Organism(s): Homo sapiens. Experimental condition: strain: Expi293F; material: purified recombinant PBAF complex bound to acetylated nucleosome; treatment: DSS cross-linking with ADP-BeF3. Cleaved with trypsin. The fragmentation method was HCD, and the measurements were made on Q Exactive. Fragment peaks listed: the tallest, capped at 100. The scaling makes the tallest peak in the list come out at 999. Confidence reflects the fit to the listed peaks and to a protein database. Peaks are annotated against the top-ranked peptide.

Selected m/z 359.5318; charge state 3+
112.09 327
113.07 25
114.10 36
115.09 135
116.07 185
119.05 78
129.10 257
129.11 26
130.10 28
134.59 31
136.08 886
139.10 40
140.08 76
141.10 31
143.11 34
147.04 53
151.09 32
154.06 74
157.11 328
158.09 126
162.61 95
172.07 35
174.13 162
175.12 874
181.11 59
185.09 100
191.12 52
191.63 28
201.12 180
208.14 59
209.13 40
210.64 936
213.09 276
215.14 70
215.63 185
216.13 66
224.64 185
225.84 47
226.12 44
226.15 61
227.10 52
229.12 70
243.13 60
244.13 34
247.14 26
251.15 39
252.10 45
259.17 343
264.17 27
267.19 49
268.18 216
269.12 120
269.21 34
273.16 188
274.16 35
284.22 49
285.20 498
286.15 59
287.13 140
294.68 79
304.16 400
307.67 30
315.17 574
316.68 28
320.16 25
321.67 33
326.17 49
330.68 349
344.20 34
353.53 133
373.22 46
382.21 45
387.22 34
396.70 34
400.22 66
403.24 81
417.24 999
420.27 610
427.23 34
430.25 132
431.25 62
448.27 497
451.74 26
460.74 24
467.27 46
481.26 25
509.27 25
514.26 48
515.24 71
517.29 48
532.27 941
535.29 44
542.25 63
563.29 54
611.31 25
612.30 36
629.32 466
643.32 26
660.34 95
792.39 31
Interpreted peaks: imm. R-NH3 (112.09), a1 (129.11), b2-NH3^2 (134.59), imm. Y (136.08), b2^2 (143.11), y1-H2O (157.11), y1-NH3 (158.09), y1 (175.12), int(PD-CO) (185.09), int(DL-CO) (201.12), y3^2 (209.13), int(PD) (213.09), int(LE-CO) (215.14), b3-H2O^2 (215.63), b3^2 (224.64), int(DL) (229.12), int(LE) (243.13), b2-H2O (267.19), b2-NH3 (268.18), b4^2 (273.16), b2 (285.20), y2-H2O (286.15), y2-NH3 (287.13), y2 (304.16), y5^2 (315.17), b5-H2O^2 (321.67), int(PDL) (326.17), b5^2 (330.68), precursor-H2O^3 (353.53), b6^2 (387.22), y6^2 (396.70), y3-NH3 (400.22), y3 (417.24), a3 (420.27), b3-H2O (430.25), b3 (448.27), b7^2 (451.74), y7^2 (460.74), y4-H2O (514.26), y4-NH3 (515.24), y4 (532.27), y5-H2O (611.31), y5-NH3 (612.30), y5 (629.32), b5-NH3 (643.32), b5 (660.34), y6 (792.39)
First choice: RKYPDLER
How sure: 99%
Could also be: none close
Modifications: none
Elemental formula: C47H77N15O14
Intensity explained: 71%
Bond coverage: 7 of 7
From protein: PHD finger protein 10 (PHF10, Q8WUB8)
Position in protein: 105-112
Species: Homo sapiens
Observed mass: 1075.574 Da